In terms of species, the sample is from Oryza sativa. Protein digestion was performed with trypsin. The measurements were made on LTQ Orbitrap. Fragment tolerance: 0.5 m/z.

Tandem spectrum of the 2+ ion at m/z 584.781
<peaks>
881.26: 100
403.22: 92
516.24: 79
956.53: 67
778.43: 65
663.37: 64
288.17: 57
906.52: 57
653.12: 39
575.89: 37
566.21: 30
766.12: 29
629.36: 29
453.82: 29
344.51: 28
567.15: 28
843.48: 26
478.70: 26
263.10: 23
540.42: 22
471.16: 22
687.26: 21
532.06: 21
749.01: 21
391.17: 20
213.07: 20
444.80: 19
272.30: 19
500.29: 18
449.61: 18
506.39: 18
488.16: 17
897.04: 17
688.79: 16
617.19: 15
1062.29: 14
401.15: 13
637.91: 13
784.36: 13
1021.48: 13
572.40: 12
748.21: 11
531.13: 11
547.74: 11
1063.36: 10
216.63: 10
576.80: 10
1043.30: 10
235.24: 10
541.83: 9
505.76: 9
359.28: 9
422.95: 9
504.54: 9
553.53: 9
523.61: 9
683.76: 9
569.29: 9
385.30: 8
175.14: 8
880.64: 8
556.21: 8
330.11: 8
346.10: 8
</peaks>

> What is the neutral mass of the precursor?
1167.547 Da, found by subtracting 1.00728 from the m/z and multiplying the difference by 2.

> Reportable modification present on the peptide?
No, none.

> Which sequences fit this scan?
FDQDFIDIR [0.99]

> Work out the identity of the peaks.
175.14 = y1, 263.10 = b2, 288.17 = y2, 391.17 = b3, 403.22 = y3, 453.82 = y7^2, 488.16 = b4-18, 516.24 = y4, 575.89 = precursor-18^2, 653.12 = b5, 663.37 = y5, 778.43 = y6, 881.26 = b7, 906.52 = y7, 1021.48 = y8

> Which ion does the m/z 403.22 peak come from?
Identity of m/z 403.22: y3 - the last 3 residues (DIR), charge 1+.